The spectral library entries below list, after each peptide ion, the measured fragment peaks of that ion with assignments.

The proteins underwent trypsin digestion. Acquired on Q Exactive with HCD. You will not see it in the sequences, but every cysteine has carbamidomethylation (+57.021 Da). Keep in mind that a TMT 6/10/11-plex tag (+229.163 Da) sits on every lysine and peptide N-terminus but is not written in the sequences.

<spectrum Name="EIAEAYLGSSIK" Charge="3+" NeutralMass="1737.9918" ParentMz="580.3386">
<x>119.0492 136.0755 155.1178 171.0761 171.1125 173.1283 176.1594 188.1595 207.1127 210.0870 224.1392 228.0976 230.1699 248.1803 249.1593 331.2174 331.2539 359.2121 375.2707 376.2750 444.3013 472.2965 475.3436 515.3387 543.3336 576.3910 627.4020 644.3810 663.4230 671.3710 672.3757 684.4231 702.4341 715.4182 720.4446 725.4017 742.4103 743.4129 878.4816 906.4760</x>
<height>8 100 2 3 4 4 2 3 2 2 2 4 27 2 5 7 2 30 2 66 7 25 38 3 28 11 3 12 9 3 91 3 5 9 25 2 3 92 9 25</height>
<label>"" "imm. Y" "" "" "int LG" "" "" "" "" "" "" "" "whole tag" "" "" "a_1" "" "b_1" "" "y_1" "a_2" "b_2" "" "a_3" "b_3" "y_3" "" "a_4" "y_4" "" "b_4" "" "y_5-H2O" "a_5" "y_5" "b_5-H2O" "" "b_5" "a_6" "b_6"</label>
</spectrum>
Posterior probability: 99%